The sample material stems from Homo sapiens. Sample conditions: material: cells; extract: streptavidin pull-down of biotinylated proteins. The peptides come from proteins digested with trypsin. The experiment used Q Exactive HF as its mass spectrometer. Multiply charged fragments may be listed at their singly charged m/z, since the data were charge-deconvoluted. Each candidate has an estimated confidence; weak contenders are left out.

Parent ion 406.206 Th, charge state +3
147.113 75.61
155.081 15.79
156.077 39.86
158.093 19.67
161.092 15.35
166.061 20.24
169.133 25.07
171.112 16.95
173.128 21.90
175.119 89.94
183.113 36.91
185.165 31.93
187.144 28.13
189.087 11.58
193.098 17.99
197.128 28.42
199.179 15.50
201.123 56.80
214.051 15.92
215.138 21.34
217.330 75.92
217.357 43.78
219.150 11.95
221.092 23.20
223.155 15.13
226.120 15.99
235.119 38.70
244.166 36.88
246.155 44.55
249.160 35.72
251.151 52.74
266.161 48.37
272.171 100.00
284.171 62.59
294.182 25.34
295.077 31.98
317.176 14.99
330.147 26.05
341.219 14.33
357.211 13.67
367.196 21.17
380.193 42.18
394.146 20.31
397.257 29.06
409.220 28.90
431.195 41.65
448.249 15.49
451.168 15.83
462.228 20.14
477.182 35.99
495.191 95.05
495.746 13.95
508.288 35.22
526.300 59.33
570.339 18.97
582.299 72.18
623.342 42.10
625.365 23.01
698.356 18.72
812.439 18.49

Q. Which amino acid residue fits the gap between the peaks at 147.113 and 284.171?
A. Observed difference: 137.058. Matching residue: histidine (H). Residue mass: 137.059.

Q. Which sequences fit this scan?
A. {"M[+15.9949]M[+15.9949]VTPVELHK": "99%"}

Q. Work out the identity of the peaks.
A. {"147.113": "y1", "266.161": "y2-18", "284.171": "y2", "295.077": "b2", "330.147": "b3-64", "380.193": "ELH internal", "394.146": "b3", "397.257": "y3", "431.195": "b4-64", "477.182": "b4-18", "495.191": "b4", "508.288": "y4-18", "526.300": "y4", "625.365": "y5"}

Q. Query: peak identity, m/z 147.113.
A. m/z 147.113 represents y1, namely the last residue (K), charge 1+.

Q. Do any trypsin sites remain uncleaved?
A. None present.

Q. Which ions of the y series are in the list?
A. y1, y2, y3, y4 and y5.

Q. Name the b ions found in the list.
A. b2, b3 and b4.